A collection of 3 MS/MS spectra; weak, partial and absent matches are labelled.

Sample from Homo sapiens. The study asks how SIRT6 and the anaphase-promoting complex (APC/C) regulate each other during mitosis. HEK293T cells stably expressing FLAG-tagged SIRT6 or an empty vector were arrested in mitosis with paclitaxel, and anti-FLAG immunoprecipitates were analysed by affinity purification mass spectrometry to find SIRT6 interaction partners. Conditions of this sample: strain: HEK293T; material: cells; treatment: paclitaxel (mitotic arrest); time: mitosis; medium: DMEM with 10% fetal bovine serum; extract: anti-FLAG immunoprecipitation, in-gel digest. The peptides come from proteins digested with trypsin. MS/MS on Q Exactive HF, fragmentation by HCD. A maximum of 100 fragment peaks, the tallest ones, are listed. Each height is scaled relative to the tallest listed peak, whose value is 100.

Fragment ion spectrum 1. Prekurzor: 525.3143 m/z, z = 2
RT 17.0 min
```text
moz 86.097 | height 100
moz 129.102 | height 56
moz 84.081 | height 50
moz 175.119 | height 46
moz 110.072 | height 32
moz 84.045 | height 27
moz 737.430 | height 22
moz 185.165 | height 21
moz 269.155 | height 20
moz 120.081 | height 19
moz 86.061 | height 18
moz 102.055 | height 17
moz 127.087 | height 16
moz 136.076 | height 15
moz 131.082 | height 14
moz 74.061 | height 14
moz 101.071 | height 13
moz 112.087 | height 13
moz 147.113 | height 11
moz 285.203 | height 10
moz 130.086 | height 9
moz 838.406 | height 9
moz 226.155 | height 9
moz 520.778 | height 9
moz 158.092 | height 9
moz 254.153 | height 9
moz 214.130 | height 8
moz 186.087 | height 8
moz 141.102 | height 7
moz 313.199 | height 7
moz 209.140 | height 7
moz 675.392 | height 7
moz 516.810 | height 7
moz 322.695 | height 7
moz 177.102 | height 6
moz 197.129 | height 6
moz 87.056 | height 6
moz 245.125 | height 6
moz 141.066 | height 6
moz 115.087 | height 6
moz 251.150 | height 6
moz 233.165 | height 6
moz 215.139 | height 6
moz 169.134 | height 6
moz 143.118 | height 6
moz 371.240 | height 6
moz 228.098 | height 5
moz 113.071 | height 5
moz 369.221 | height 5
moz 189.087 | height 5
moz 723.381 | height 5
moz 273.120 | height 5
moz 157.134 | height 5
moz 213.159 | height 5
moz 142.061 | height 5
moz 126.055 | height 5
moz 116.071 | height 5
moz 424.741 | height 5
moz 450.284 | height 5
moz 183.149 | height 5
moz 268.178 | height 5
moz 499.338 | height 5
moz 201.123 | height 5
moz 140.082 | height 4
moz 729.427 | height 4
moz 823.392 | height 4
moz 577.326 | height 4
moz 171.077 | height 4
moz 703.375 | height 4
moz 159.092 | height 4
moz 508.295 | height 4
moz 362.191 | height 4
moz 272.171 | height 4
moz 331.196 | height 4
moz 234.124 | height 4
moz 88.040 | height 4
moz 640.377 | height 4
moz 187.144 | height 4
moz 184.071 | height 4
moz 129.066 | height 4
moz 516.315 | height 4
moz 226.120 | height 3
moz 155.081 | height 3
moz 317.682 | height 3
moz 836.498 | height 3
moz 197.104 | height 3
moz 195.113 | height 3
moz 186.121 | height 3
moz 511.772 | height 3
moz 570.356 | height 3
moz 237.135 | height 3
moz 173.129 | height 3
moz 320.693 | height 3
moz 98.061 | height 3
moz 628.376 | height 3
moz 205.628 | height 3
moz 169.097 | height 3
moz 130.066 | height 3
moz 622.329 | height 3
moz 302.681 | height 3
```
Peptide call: [Carbamidomethyl]-RVPPPALSR
Confidence in the match: 80%
Peak annotations: 86.097 (imm. L/I); 112.087 (imm. R-NH3); 158.092 (y1-NH3+); 175.119 (y1+); 214.130 (b1+); 245.125 (y2-NH3+); 254.153 (b4++); 285.203 (a2+); 302.681 (b5++); 313.199 (b2+); 320.693 (y6++); 369.221 (y7++); 640.377 (y6+); 675.392 (b6+); 737.430 (y7+); 836.498 (y8+)

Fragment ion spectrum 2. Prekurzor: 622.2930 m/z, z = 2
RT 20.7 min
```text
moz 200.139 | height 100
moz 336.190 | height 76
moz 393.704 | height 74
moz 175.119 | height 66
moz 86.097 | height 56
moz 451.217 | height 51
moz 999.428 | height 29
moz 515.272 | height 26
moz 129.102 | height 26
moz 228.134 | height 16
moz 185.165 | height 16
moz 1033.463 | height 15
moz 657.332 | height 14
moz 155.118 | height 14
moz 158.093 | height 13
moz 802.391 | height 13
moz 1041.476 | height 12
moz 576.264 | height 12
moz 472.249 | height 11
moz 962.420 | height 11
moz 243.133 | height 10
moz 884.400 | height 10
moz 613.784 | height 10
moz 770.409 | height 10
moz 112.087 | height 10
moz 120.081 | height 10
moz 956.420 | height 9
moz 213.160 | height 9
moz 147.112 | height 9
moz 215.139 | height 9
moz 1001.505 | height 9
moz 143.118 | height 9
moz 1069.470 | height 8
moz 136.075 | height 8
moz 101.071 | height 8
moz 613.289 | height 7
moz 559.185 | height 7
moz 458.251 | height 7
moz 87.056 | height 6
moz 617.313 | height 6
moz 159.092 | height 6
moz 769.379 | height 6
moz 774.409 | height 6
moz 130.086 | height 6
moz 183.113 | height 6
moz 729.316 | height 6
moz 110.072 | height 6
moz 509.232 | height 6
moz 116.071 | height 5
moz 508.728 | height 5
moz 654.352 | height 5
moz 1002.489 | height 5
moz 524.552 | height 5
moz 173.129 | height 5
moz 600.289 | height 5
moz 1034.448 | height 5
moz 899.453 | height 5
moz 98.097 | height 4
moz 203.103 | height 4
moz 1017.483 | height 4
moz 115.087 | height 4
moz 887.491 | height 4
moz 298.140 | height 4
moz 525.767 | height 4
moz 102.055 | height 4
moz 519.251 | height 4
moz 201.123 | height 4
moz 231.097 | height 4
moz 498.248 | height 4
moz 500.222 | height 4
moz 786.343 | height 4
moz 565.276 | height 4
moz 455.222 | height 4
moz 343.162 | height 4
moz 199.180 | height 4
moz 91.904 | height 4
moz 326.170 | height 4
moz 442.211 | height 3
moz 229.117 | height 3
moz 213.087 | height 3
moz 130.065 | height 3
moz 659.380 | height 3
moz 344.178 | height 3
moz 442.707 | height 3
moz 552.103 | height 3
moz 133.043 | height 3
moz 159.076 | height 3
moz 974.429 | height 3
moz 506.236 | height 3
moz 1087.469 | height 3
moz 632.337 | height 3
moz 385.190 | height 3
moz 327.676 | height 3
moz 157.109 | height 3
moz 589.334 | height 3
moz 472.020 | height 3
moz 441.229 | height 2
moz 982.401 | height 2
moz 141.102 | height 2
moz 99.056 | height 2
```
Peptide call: [Carbamidomethyl]-GLDDDRGPWR
Confidence in the match: 85%
Elemental formula: C52H78N18O18 | Calculated mass: 1242.5741 Da | Backbone bonds with an ion: 8 of 9 | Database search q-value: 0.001
Peak annotations: 86.097 (imm. L/I); 87.056 (a1+); 112.087 (imm. R-NH3); 157.109 (y1-H2O+); 158.093 (y1-NH3+); 159.092 (imm. W); 175.119 (y1+); 200.139 (a2+); 201.123 (internal-LD-CO); 228.134 (b2+); 229.117 (internal-LD); 327.676 (y5-NH3++); 336.190 (y5++); 343.162 (b3+); 385.190 (y6-NH3++); 393.704 (y6++); 441.229 (y3-NH3+); 442.211 (y7-H2O++); 442.707 (y7-NH3++); 451.217 (y7++); 458.251 (y3+); 498.248 (y4-NH3+); 500.222 (y8-NH3++); 508.728 (y8++); 509.232 (y8++ 13C); 515.272 (y4+); 565.276 (y9++); 613.289 (prec-H2O++); 613.784 (prec-NH3++); 654.352 (y5-NH3+); 729.316 (b6+); 769.379 (y6-NH3+); 786.343 (b7+); 884.400 (y7-NH3+); 999.428 (y8-NH3+); 1041.476 (a9+); 1069.470 (b9+)

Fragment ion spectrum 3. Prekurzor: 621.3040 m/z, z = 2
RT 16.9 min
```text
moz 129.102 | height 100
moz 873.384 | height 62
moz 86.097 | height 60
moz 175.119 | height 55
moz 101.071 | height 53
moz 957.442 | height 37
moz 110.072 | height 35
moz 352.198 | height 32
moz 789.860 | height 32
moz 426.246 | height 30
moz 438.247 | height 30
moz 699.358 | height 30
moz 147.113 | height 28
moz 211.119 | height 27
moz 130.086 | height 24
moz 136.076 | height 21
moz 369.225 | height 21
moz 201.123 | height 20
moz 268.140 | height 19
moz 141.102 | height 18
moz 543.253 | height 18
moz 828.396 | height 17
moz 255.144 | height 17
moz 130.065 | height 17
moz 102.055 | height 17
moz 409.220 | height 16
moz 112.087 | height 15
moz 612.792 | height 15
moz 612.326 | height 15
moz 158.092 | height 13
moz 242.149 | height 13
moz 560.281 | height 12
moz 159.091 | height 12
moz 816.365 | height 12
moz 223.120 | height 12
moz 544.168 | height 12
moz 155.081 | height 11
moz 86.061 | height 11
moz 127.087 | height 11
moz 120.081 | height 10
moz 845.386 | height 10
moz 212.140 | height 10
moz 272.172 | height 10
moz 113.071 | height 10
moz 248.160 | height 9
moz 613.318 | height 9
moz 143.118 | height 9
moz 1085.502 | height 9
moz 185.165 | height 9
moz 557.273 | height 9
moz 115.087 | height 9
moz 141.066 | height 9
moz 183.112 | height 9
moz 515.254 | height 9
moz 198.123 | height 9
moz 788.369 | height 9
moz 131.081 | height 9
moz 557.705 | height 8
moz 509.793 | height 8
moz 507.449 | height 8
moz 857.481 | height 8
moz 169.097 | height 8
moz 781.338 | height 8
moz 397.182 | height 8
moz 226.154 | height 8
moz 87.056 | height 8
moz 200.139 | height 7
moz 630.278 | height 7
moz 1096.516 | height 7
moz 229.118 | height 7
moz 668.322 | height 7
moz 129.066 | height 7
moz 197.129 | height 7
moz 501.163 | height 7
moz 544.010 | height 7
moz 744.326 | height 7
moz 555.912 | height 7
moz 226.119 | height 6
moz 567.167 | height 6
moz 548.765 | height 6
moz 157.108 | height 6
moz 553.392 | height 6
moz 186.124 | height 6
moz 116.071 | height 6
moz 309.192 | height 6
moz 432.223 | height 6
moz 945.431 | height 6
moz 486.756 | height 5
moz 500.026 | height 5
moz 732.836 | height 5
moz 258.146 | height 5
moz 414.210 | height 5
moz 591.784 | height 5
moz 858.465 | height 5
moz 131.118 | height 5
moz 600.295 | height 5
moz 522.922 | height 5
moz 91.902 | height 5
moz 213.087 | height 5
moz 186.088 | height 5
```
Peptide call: [Carbamidomethyl]-AREESWGPPR
Confidence in the match: 90%
Elemental formula: C53H80N18O17 | Calculated mass: 1240.5949 Da | Backbone bonds with an ion: 9 of 9 | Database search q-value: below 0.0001
Peak annotations: 101.071 (a1+); 102.055 (imm. E); 112.087 (imm. R-NH3); 129.066 (b1+); 157.108 (y1-H2O+); 158.092 (y1-NH3+); 159.091 (imm. W); 175.119 (y1+); 255.144 (y2-NH3+); 268.140 (b2-NH3+); 272.172 (y2+); 352.198 (y3-NH3+); 369.225 (y3+); 397.182 (b3-NH3+); 409.220 (y4-NH3+); 414.210 (b3+); 426.246 (y4+); 515.254 (a4+); 543.253 (b4+); 548.765 (y9-NH3++); 557.273 (y9++); 612.326 (y5+); 612.792 (prec-NH3++); 630.278 (b5+); 699.358 (y6+); 788.369 (a6+); 816.365 (b6+); 828.396 (y7+); 845.386 (a7+); 873.384 (b7+); 957.442 (y8+); 1096.516 (y9-NH3+)